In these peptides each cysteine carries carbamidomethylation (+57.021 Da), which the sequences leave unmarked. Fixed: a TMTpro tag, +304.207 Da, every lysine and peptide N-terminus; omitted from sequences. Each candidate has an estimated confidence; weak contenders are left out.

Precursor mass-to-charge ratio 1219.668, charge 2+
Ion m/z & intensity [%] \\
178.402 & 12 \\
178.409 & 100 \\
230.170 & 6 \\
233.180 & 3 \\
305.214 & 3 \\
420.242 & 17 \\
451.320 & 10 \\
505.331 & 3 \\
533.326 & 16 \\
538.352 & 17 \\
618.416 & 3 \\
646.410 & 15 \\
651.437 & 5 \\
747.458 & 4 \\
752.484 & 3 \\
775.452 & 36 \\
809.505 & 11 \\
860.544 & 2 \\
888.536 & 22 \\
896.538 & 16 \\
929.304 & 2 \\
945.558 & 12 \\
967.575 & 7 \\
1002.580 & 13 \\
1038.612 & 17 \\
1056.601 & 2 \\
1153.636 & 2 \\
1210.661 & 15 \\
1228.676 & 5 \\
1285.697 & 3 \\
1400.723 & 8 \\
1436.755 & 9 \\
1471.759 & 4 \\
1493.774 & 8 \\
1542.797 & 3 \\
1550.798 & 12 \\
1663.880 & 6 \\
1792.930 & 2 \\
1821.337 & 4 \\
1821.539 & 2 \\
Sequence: DILELGGPEGDAASGTISK
Conf.: confident, 99%
Close rivals: -
Formula: C93[13C]14H178N22[15N]4O37
Calculated monoisotopic mass: 2437.3197 Da
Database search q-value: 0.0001
Neutral mass: 2437.321 Da
Residues the ladder does not order: P8-E9
Interpreted peaks: 451.320: y1, 538.352: y2, 651.437: y3, 752.484: y4, 809.505: y5, 896.538: y6, 967.575: y7, 1038.612: y8, 1153.636: y9, 1210.661: y10, 1436.755: y12, 1493.774: y13, 1550.798: y14, 1663.880: y15, 1792.930: y16, 420.242: b1, 533.326: b2, 646.410: b3, 775.452: b4, 888.536: b5, 945.558: b6, 1002.580: b7, 1228.676: b9, 1285.697: b10, 1400.723: b11, 1471.759: b12, 1542.797: b13, 505.331: a2, 618.416: a3, 747.458: a4, 860.544: a5, 305.214: tag ion

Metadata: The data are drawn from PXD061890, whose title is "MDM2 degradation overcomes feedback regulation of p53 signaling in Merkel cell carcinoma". The sample comes from Homo sapiens. Proteins were proteolysed with trypsin. Instrument and fragmentation method: Orbitrap Fusion Lumos, HCD.